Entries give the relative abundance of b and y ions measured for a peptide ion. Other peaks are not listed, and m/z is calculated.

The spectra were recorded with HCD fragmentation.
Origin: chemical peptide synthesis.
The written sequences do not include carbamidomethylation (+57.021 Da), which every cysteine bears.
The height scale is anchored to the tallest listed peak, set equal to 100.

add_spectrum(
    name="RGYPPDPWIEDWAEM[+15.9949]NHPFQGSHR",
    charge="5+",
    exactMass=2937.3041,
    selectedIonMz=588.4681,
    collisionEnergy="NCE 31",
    mz=[175.12,237.63,312.18,343.67,377.19,392.19,399.21,414.71,452.54,456.23,474.25,476.21,483.24,485.23,538.24,540.26,541.77,571.30,584.29,613.78,678.30,686.33,713.82,731.36,751.67,783.38,806.86,828.41,864.37,928.89,969.46,985.43,1079.51],
    intensity=[10,9,2,3,51,10,2,6,2,12,8,3,5,5,6,9,3,2,9,19,32,100,47,5,5,23,15,32,15,11,16,5,2],
    ion=["y1+","b4++","y2+","b6++","b3+","b7++","y3+","y7++","y11+++","y4+","b4+","y12+++","y8++","b8++","y13+++","y9++","b9++","b5+","y5+","y10++","y11++","b6+","y12++","y6+","y18+++","b7+","y13++","y7+","y14++","y15++","b8+","y16++","y9+"]
)

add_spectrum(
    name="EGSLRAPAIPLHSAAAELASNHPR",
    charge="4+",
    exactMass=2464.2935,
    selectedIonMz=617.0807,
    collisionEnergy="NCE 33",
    mz=[175.12,187.07,205.12,262.14,272.17,305.66,332.17,341.17,356.19,391.71,397.72,409.23,454.23,462.24,491.92,496.78,497.76,523.27,524.27,533.28,543.29,553.32,568.79,610.31,612.31,614.33,619.34,621.85,648.35,665.37,680.84,681.34,700.89,711.38,736.40,737.38,764.40,771.92,782.42,785.91,794.43,836.44,842.45,892.99,895.50,923.47,928.50,994.51,1065.54,1105.64,1136.58,1223.61],
    intensity=[11,2,6,5,52,15,2,22,4,4,14,22,24,3,3,9,5,25,35,7,6,2,6,86,29,6,2,11,8,15,40,100,11,3,29,18,11,30,46,32,24,78,6,13,73,8,4,7,6,22,5,7],
    ion=["y1+","b2+","y3++","y4++","y2+","y5++","y9+++","y6++","b7++","b8++","y7++","y3+","y13+++","y8++","y14+++","b10++","y9++","y4+","y15+++","y10++","b5+","b11++","y11++","y5+","y12++","b6+","b19+++","b12++","b20+++","b13++","y13++","y6+","b14++","b7+","b15++","y14++","b23+++","b16++","b8+","y15++","y7+","b17++","y16++","b18++","b9+","y8+","b19++","y9+","y10+","b11+","y11+","y12+"]
)

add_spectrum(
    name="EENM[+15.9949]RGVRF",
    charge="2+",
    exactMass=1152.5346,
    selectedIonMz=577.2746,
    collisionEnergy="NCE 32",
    mz=[166.09,259.09,317.69,322.19,373.14,421.26,448.23,478.28,494.74,512.75,676.27,832.36],
    intensity=[30,26,22,46,7,9,84,100,97,52,9,14],
    ion=["y1+","b2+","y5++","y2+","b3+","y3+","y7++","y4+","b8++","y8++","b5+","b7+"]
)

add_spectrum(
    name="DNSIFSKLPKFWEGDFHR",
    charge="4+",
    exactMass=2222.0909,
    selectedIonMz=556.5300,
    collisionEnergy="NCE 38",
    mz=[156.59,175.12,230.08,230.13,287.64,312.18,316.15,317.11,440.22,459.25,473.71,477.91,574.27,598.64,611.29,631.29,639.35,659.82,716.36,760.34,780.41,823.93,897.46,946.42,1093.48,1318.63],
    intensity=[8,100,47,24,5,27,5,18,6,47,8,6,14,10,16,66,4,67,16,49,10,13,18,35,27,11],
    ion=["y2++","y1+","b2+","y3++","y4++","y2+","y5++","b3+","y10+++","y3+","y7++","y11+++","y4+","y14+++","y9++","y5+","b11++","y10++","y11++","y6+","y12++","y13++","y14++","y7+","y8+","y10+"]
)

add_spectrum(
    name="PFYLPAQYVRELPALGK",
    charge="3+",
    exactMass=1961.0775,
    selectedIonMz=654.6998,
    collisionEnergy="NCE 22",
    mz=[147.11,204.13,245.13,317.22,408.19,485.31,521.28,637.37,672.89,721.41,739.40,777.95,823.44,859.49,879.98,933.02],
    intensity=[2,3,43,1,25,2,20,1,1,100,2,29,1,91,1,20],
    ion=["y1+","y2+","b2+","y3+","b3+","y5+","b4+","y11++","y12++","y13++","b12++","y14++","b14++","y15++","b15++","y16++"]
)

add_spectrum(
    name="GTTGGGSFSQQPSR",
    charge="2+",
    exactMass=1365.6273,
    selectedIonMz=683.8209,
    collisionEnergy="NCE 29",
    mz=[159.08,175.12,317.15,359.20,487.26,554.26,604.79,615.32,665.29,702.35,849.42,880.38,936.45,993.47,1008.44,1050.50,1105.49,1107.52,1208.57],
    intensity=[10,9,4,100,28,17,38,18,10,47,40,6,23,31,10,39,5,43,9],
    ion=["b2+","y1+","b4+","y3+","y4+","y11++","y12++","y5+","b8+","y6+","y7+","b10+","y8+","y9+","b11+","y10+","b12+","y11+","y12+"]
)

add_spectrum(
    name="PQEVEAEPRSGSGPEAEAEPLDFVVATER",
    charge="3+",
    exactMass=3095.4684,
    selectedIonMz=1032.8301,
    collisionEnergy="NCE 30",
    mz=[175.12,226.12,304.16,355.16,405.21,454.23,476.25,573.81,575.31,583.27,654.31,674.38,775.86,783.35,811.38,821.45,875.90,911.42,936.48,975.94,1049.56,1146.62,1157.57,1222.09,1257.61,1267.59,1275.66,1322.13,1324.61,1346.70,1371.66,1436.19,1475.74,1500.22,1546.77,1550.71,1950.87],
    intensity=[19,80,5,64,4,24,13,7,16,10,7,11,6,8,8,53,7,5,23,5,10,100,51,4,18,5,16,28,2,20,19,28,6,4,6,2,3],
    ion=["y1+","b2+","y2+","b3+","y3+","b4+","y4+","y10++","y5+","b5+","b6+","y6+","b15++","b7+","b16++","y7+","b17++","b18++","y8+","b19++","y9+","y10+","y22++","y23++","y24++","b12+","y11+","y25++","b13+","y12+","y26++","y27++","y13+","y28++","y14+","b15+","b19+"]
)